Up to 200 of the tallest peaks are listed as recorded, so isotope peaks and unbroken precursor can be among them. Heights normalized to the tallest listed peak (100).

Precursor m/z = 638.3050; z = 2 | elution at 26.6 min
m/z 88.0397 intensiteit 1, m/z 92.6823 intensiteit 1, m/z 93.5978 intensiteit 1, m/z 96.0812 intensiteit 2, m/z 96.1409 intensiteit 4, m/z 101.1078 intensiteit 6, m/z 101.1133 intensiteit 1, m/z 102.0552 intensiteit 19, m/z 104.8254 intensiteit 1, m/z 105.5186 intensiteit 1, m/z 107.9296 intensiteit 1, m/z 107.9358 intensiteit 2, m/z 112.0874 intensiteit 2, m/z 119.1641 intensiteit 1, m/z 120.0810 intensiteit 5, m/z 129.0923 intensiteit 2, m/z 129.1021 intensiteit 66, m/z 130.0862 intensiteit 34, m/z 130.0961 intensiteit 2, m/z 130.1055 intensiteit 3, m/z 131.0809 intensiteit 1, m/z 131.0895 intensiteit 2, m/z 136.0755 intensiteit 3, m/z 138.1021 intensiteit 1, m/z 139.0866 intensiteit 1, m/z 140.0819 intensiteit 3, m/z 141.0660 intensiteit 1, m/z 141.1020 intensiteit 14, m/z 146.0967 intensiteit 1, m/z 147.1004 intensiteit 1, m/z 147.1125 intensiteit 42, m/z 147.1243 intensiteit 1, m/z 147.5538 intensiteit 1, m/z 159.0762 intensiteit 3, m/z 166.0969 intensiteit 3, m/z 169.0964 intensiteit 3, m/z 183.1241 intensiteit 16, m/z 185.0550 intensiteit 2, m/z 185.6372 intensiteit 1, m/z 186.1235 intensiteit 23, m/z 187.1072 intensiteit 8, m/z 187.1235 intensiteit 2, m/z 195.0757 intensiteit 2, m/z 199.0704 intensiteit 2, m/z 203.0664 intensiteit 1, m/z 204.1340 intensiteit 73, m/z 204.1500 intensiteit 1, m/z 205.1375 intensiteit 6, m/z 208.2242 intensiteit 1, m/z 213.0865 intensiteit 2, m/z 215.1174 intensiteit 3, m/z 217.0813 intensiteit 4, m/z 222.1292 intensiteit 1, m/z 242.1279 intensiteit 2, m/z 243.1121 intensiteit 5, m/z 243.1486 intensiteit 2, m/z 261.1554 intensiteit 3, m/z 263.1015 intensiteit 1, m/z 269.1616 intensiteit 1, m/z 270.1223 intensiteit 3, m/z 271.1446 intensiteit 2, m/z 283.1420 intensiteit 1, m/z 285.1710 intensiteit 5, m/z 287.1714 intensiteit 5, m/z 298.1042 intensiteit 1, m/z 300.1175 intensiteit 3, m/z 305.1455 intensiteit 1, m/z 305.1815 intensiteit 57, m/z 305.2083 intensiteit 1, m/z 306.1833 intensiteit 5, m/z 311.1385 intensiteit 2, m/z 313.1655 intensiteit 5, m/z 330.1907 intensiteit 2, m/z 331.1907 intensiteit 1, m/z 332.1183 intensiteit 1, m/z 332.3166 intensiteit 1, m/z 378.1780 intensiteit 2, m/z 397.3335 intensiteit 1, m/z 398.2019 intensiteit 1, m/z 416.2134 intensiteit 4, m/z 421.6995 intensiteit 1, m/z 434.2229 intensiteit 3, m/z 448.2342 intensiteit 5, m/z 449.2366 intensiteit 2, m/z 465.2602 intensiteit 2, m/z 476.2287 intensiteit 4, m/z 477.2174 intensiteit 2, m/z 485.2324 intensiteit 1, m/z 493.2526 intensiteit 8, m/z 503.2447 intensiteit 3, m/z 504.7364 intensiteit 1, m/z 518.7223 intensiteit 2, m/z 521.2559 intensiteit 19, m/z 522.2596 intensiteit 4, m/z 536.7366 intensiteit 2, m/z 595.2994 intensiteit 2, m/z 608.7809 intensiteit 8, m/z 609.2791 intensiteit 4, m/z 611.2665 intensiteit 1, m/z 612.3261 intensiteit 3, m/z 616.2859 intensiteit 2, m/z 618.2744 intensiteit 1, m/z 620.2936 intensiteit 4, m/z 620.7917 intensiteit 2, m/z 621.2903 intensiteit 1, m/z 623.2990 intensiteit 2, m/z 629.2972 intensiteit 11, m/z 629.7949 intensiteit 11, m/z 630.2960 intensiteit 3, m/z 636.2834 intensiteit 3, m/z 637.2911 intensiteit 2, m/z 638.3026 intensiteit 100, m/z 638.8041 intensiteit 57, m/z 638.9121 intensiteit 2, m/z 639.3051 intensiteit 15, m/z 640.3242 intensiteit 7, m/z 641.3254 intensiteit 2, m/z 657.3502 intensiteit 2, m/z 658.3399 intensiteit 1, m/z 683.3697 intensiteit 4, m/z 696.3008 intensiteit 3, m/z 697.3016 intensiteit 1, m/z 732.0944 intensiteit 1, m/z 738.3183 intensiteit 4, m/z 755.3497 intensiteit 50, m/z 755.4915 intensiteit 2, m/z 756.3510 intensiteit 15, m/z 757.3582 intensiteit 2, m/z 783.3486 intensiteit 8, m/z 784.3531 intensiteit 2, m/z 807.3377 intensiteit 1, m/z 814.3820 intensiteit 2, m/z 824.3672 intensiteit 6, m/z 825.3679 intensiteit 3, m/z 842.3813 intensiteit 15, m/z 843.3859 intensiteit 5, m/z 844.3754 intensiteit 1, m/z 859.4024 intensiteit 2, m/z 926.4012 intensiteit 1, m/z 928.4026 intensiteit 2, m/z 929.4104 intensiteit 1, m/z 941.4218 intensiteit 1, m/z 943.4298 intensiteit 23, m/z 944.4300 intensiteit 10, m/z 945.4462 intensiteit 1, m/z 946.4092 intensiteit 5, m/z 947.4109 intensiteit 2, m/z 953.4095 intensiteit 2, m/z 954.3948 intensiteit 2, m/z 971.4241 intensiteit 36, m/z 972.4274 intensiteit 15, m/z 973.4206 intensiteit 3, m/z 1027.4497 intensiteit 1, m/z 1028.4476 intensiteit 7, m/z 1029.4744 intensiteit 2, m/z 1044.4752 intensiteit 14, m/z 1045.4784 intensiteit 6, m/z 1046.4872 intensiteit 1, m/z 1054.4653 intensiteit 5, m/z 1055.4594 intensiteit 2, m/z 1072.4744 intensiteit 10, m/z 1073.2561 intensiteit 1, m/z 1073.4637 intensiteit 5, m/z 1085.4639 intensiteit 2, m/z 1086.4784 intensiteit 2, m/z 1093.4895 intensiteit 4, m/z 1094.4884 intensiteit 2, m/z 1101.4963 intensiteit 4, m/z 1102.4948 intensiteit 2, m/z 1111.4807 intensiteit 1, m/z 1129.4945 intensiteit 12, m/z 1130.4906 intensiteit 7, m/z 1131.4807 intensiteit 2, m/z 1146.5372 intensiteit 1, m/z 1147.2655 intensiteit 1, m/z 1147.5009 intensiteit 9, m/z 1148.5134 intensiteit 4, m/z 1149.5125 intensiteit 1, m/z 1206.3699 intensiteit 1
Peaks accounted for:
- 88.0397: D immonium
- 101.1078: K immonium
- 102.0552: E immonium
- 112.0874: R-17 immonium
- 120.0810: F immonium
- 129.1021: y1-18
- 130.0862: y1-17
- 130.1055: y1-18 M+1
- 131.0809: internal TG-28
- 136.0755: Y immonium
- 141.0660: internal TG-18
- 147.1125: y1
- 159.0762: internal TG
- 183.1241: b1
- 185.0550: internal DS-18
- 186.1235: y2-18
- 187.1072: y2-17
- 199.0704: internal SE-18
- 203.0664: internal DS
- 204.1340: y2
- 205.1375: y2 M+1
- 217.0813: internal SE
- 263.1015: internal FD
- 283.1420: internal FY-28
- 287.1714: y3-18
- 305.1815: y3
- 306.1833: y3 M+1
- 311.1385: internal FY
- 313.1655: b2-17
- 330.1907: b2
- 331.1907: b2 M+1
- 378.1780: b5(2+)
- 416.2134: y4-18
- 421.6995: b6(2+)
- 434.2229: y4
- 465.2602: a3
- 476.2287: b3-17
- 493.2526: b3
- 503.2447: y5-18
- 521.2559: y5
- 522.2596: y5 M+1
- 536.7366: b8(2+)
- 612.3261: a4
- 618.2744: y6-18
- 623.2990: b4-17
- 629.2972: parent-18(2+)
- 629.7949: parent-17(2+)
- 630.2960: parent-17(2+) M+1
- 636.2834: y6
- 637.2911: y6 M+1
- 638.3026: parent(2+)
- 638.8041: parent(2+) M+1
- 639.3051: parent(2+) M+2
- 640.3242: b4
- 641.3254: b4 M+1
- 738.3183: b5-17
- 755.3497: b5
- 756.3510: b5 M+1
- 757.3582: b5 M+2
- 783.3486: y7
- 784.3531: y7 M+1
- 814.3820: a6
- 824.3672: b6-18
- 825.3679: b6-18 M+1
- 842.3813: b6
- 843.3859: b6 M+1
- 928.4026: y8-18
- 929.4104: y8-18 M+1
- 943.4298: a7
- 944.4300: a7 M+1
- 946.4092: y8
- 947.4109: y8 M+1
- 953.4095: b7-18
- 954.3948: b7-17
- 971.4241: b7
- 972.4274: b7 M+1
- 1044.4752: a8
- 1045.4784: a8 M+1
- 1046.4872: a8 M+2
- 1054.4653: b8-18
- 1055.4594: b8-18 M+1
- 1072.4744: b8
- 1093.4895: y9
- 1094.4884: y9 M+1
- 1101.4963: a9
- 1102.4948: a9 M+1
- 1111.4807: b9-18
- 1129.4945: b9
- 1130.4906: b9 M+1
Putative peptide: (+26.02)-RFYFDSETGK - strong, 90%
Modifications: an acetaldehyde adduct on the N-terminus
Calculated monoisotopic mass: 1274.5932 Da
Intensity explained: 83%
Bond coverage: 9 of 9
Neutral mass: 1274.595 Da
Order taken from the database: none

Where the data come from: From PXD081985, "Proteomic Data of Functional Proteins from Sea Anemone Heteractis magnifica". The proteins had been digested by trypsin. MS2 spectra: HCD, acquired on Q Exactive.